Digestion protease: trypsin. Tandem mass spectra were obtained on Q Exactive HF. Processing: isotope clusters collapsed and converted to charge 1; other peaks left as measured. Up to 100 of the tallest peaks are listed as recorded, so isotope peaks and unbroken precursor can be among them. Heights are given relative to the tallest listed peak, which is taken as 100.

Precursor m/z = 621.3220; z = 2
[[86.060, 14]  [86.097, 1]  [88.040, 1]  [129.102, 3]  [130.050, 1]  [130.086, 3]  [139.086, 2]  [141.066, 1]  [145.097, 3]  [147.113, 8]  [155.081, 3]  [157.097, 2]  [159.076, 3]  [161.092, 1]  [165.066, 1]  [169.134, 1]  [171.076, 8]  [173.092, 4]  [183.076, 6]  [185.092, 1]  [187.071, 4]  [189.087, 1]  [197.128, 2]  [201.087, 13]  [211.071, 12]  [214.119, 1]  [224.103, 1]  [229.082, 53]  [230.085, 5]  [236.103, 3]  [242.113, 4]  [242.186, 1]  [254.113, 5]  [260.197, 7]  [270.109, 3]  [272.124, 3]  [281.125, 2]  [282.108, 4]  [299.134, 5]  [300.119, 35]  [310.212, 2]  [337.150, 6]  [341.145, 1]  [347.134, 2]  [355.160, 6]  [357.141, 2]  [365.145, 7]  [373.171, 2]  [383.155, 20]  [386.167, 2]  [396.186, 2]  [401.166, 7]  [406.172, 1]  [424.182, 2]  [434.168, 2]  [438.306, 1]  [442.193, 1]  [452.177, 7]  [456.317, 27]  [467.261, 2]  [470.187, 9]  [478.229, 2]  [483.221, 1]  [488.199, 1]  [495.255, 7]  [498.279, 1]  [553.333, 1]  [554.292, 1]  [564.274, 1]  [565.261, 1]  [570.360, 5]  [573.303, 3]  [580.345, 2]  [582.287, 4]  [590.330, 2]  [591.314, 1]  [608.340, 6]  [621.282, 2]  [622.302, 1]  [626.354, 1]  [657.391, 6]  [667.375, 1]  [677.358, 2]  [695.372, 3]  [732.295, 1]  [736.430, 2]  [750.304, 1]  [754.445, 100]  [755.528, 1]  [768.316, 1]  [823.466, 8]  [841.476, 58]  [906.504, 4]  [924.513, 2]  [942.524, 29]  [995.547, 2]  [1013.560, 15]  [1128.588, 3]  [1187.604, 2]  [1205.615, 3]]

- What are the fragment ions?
  y1 = 147.113, y2 = 260.197, y4 = 456.317, y5 = 570.360, y6 = 657.391, y7 = 754.445, y8 = 841.476, y9 = 942.524, y10 = 1013.560, y11 = 1128.588, b2 = 229.082, b3 = 300.119, b4 = 401.166, b5 = 488.199, y1-H2O = 129.102, y1-NH3 = 130.086, y2-H2O = 242.186, y4-H2O = 438.306, y5-NH3 = 553.333, y7-H2O = 736.430, y8-H2O = 823.466, y9-H2O = 924.513, y10-H2O = 995.547, y10-H2O++ = 498.279, b2-H2O = 211.071, b3-H2O = 282.108, b4-H2O = 383.155, b5-H2O = 470.187, b8-H2O = 768.316, a1 = 86.060, a2 = 201.087, a3 = 272.124, a4 = 373.171, internal AT-CO = 145.097, internal AT-H2O = 155.081, internal SP-CO = 157.097, internal DA-CO = 159.076, internal TS-CO = 161.092, internal PV-CO = 169.134, internal TS-H2O = 171.076, internal AT = 173.092, internal SP = 185.092, internal DA = 187.071, internal TS = 189.087, internal PV = 197.128, internal PSN-H2O = 281.125, internal PSN = 299.134, internal PVL = 310.212, internal SPSN = 386.167, internal PSNP = 396.186, internal PSNPV = 495.255, internal PSNPVL = 608.340, imm L/I = 86.097, imm D = 88.040, b2 iso1 = 230.085

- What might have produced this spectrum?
  (+42.01)-ADATSPSNPVLK, probable

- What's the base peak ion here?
  The peak at m/z 754.445 comes from y7, that is, the last 7 residues (PSNPVLK), charge 1+.